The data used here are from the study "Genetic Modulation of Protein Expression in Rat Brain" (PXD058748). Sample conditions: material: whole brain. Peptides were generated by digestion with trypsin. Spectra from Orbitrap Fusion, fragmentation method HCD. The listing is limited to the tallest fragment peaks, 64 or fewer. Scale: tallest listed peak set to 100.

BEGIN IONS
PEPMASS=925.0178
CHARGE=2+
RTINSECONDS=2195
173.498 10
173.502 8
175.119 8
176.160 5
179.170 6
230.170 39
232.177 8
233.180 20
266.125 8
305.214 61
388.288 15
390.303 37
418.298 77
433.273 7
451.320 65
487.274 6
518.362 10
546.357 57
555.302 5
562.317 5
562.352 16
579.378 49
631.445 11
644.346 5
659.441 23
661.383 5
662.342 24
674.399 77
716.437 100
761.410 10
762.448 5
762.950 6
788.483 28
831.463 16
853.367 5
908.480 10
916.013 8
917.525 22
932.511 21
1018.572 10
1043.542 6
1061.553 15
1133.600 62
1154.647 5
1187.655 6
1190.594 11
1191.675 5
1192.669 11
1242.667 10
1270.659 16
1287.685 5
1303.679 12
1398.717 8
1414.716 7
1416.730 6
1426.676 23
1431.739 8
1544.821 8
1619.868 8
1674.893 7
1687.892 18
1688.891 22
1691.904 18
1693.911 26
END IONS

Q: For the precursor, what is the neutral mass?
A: 1848.021 Da, the result of (m/z minus 1.00728) times 2.

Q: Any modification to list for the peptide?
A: Yes, it carries a TMTpro tag on the N-terminus and a TMTpro tag on K10.

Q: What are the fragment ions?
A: 451.320: y1, 579.378: y2, 716.437: y3, 831.463: y4, 932.511: y5, 1061.553: y6, 1190.594: y7, 1303.679: y8, 1431.739: y9, 418.298: b1, 546.357: b2, 659.441: b3, 788.483: b4, 917.525: b5, 1018.572: b6, 1133.600: b7, 1270.659: b8, 1398.717: b9, 562.352: y2-17, 1043.542: y6-18, 1414.716: y9-17, 390.303: a1, 518.362: a2, 631.445: a3, 1242.667: a8, 916.013: p-18^2, 266.125: internal HQ, 305.214: whole tag

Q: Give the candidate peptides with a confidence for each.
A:
#1 (tmtpro)-LQLEETDHQK(tmtpro), 99%

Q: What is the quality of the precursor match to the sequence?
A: m/z (calc) = 925.0192; error = -1.5 ppm.